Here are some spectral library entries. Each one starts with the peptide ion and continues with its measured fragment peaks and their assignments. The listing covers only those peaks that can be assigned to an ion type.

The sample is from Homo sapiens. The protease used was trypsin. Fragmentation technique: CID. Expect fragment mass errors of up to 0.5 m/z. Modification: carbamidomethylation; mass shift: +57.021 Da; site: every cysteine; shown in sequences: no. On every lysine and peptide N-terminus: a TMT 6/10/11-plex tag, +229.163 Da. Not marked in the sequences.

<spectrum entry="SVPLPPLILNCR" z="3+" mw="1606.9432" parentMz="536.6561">
<masses>491.9 626.3 523.9 627.3 580.5 467.4 362.5 562.2 885.4 449.2 410.9 675.3 886.4 563.2 416.2 450.1 933.5 982.5 676.4</masses>
<heights>100 46 23 12 11 11 9 9 8 8 7 5 3 2 2 2 1 1 1</heights>
<label>"y8(2+)" "b4" "b8(2+)" "b4 13C" "b9(2+)" "b7(2+)" "b5(2+)" "y4" "y7" "y3" "b6(2+)" "y5" "y7 13C" "y4 13C" "b2" "y3 13C" "b7" "y8" "y5 13C"</label>
</spectrum>
Match confidence: 99%